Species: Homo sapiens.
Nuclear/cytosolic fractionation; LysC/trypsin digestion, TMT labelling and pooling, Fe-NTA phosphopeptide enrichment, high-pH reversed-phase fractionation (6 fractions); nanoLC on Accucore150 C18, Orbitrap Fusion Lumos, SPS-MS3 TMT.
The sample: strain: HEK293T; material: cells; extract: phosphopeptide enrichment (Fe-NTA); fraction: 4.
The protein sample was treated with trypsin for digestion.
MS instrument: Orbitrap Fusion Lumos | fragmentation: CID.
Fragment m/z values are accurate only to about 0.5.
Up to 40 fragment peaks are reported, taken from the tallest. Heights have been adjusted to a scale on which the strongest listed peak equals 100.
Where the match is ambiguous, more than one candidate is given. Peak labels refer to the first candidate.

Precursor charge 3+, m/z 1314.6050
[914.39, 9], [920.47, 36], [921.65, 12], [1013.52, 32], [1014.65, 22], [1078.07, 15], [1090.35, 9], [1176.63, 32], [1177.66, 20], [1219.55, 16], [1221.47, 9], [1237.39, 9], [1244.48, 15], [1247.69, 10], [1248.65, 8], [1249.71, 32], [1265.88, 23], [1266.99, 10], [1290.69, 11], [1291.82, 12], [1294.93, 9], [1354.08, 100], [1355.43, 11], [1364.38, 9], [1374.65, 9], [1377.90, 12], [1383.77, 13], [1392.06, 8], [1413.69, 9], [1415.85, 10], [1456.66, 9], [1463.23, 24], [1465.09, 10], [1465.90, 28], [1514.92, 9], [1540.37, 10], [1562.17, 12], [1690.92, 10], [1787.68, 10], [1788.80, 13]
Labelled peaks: 914.39 b7, 920.47 y7, 921.65 y7 isotope, 1013.52 b8, 1014.65 b8 isotope, 1078.07 y19++, 1090.35 y9, 1176.63 b9, 1177.66 b9 isotope, 1219.55 y10, 1247.69 b10, 1248.65 b10 isotope, 1374.65 y24-H2O++, 1377.90 b24-H3PO4++, 1383.77 y24++, 1465.09 y25++, 1514.92 y26++, 1540.37 b27++, 1787.68 b14, 1788.80 b14 isotope
Putative peptide: (+229.16)-NVLSSLAVYAEDS(+79.97)EPES(+79.97)DGEAGIEAVGSAAEEK(+229.16) - 0.80; else (+229.16)-NVLSSLAVY(+79.97)AEDSEPES(+79.97)DGEAGIEAVGSAAEEK(+229.16) - 0.05
The doubt is over which residue is modified.
Species: Homo sapiens